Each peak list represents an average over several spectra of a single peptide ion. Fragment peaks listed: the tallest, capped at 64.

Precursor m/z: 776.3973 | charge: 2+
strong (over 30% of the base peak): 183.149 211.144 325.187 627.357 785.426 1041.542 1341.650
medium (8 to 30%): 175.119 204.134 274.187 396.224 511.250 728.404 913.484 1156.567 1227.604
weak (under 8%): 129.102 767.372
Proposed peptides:
1. PINADQQGTPQQVR (almost certain, 99%)
Calculated monoisotopic mass: 1550.7801 Da
Order not fixed by the main ion series: P1-I2, P10-Q12
Peak assignments: a2 183.149, y5 627.357, y7 785.426, b3 325.187, y12 1341.650, b2 211.144, y9 1041.542, y10 1156.567, y8 913.484, y1 175.119, b5 511.250, y11 1227.604, b4 396.224, y6 728.404, y2 274.187, b7 767.372

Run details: The sample material stems from Escherichia coli. The fragmentation method was HCD.